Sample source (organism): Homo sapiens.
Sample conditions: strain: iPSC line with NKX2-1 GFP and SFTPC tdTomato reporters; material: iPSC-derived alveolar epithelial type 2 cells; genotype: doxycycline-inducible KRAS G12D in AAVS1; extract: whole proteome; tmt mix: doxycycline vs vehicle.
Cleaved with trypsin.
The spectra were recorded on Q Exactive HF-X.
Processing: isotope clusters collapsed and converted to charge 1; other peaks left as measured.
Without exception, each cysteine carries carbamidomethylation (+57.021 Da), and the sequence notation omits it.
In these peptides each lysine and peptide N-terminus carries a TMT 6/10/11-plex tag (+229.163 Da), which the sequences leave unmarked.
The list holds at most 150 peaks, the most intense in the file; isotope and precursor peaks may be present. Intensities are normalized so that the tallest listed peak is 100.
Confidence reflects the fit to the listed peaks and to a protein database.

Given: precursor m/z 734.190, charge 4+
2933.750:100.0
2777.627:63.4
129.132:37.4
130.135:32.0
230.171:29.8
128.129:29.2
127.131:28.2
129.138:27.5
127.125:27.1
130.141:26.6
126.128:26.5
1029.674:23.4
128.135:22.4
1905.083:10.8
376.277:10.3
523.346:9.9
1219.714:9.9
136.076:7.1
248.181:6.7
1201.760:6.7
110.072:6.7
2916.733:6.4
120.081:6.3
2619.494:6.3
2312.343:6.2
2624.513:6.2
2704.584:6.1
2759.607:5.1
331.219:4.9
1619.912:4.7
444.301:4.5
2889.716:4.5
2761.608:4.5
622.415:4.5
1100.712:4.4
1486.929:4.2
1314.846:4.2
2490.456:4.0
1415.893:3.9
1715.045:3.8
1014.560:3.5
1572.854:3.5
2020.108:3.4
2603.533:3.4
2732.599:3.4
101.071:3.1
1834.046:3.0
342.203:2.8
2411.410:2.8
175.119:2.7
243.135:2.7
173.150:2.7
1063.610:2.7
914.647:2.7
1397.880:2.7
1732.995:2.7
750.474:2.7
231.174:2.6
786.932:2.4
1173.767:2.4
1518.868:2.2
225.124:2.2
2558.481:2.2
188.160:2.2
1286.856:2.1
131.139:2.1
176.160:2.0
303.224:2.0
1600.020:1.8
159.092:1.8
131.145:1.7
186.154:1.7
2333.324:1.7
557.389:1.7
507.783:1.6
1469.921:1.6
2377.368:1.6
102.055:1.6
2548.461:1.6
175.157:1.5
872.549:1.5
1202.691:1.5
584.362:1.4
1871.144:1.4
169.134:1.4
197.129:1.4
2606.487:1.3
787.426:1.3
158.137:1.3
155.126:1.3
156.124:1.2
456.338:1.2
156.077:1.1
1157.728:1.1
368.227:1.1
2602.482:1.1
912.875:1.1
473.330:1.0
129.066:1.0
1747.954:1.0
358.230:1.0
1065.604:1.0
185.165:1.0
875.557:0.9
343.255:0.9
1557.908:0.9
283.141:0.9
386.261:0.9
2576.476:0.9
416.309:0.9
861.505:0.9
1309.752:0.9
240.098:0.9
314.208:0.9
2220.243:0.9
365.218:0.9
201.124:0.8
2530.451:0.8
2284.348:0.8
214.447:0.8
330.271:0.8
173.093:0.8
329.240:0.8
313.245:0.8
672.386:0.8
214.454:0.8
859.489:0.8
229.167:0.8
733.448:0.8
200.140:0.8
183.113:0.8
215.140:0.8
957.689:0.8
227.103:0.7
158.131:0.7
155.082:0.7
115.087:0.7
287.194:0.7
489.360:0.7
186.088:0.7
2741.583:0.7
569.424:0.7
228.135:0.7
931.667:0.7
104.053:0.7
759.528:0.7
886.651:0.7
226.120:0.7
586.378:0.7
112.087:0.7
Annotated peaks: y1 (376.277), y2 (523.346), y3 (622.415), y4 (750.474), y7 (1063.610), y8 (1219.714), y11 (1518.868), y12 (1619.912), y13 (1732.995), y14 (1834.046), y15 (1905.083), y16 (2020.108), y17 (2377.368), y18 (2490.456), y19 (2603.533), b1 (331.219), b2 (444.301), b3 (557.389), b4 (914.647), b5 (1029.674), b6 (1100.712), b7 (1201.760), b8 (1314.846), b9 (1415.893), b10 (1486.929), b11 (1600.020), b12 (1715.045), b13 (1871.144), b17 (2312.343), b18 (2411.410), b19 (2558.481), y5-NH3 (861.505), y8-NH3 (1202.691), b9-H2O (1397.880), a1 (303.224), a2 (416.309), a4 (886.651), a7 (1173.767), a8 (1286.856), a17 (2284.348), precursor (2933.750), internal-LKD (586.378), immonium Q (101.071), immonium R-NH3 (112.087), immonium F (120.081), cleaved tag (230.171), tag reporter (126.128), tag reporter (127.125), tag reporter (127.131), tag reporter (128.129), tag reporter (128.135), tag reporter (129.132), tag reporter (129.138), tag reporter (130.135), tag reporter (130.141), tag reporter (131.139), tag reporter (131.145), cleaved tag iso1 (231.174)
Top candidate: TILKDATLTALDRGQQQVFK, confident
Explained intensity: 72%
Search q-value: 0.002